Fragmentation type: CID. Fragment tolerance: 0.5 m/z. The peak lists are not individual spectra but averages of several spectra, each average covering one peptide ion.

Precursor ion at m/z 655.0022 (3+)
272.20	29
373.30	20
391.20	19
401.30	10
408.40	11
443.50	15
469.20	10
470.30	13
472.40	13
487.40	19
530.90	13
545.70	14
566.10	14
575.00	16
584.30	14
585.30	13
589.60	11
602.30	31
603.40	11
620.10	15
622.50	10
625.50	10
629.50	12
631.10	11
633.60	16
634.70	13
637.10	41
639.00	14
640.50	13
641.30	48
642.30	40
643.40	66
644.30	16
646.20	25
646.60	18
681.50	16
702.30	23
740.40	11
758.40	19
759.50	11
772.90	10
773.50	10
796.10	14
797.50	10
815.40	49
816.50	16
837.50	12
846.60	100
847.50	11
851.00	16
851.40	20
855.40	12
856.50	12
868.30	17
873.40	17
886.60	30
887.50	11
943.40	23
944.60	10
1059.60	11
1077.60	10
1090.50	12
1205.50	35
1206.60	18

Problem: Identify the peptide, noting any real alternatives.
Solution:
1) PFGVSTLIAGFDVGDNTPR (firm)

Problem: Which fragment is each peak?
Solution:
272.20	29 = y2
373.30	20 = y3
391.20	19 = unassigned
401.30	10 = b4
408.40	11 = unassigned
443.50	15 = unassigned
469.20	10 = unassigned
470.30	13 = b5-H2O or y4-NH3
472.40	13 = b10++
487.40	19 = y4
530.90	13 = unassigned
545.70	14 = unassigned
566.10	14 = unassigned
575.00	16 = y11++
584.30	14 = y5-H2O
585.30	13 = unassigned
589.60	11 = unassigned
602.30	31 = y5
603.40	11 = unassigned
620.10	15 = unassigned
622.50	10 = unassigned
625.50	10 = unassigned
629.50	12 = unassigned
631.10	11 = unassigned
633.60	16 = unassigned
634.70	13 = unassigned
637.10	41 = unassigned
639.00	14 = unassigned
640.50	13 = unassigned
641.30	48 = y6-H2O
642.30	40 = unassigned
643.40	66 = unassigned
644.30	16 = unassigned
646.20	25 = unassigned
646.60	18 = unassigned
681.50	16 = b14++
702.30	23 = b7
740.40	11 = y7-H2O
758.40	19 = y7
759.50	11 = y7 iso1
772.90	10 = unassigned
773.50	10 = unassigned
796.10	14 = b16++
797.50	10 = b8-H2O
815.40	49 = b8
816.50	16 = b8 iso1
837.50	12 = unassigned
846.60	100 = b17++
847.50	11 = unassigned
851.00	16 = unassigned
851.40	20 = unassigned
855.40	12 = y8-H2O
856.50	12 = unassigned
868.30	17 = unassigned
873.40	17 = y8
886.60	30 = b9
887.50	11 = b9 iso1
943.40	23 = b10
944.60	10 = b10 iso1
1059.60	11 = unassigned
1077.60	10 = y10
1090.50	12 = b11
1205.50	35 = b12
1206.60	18 = b12 iso1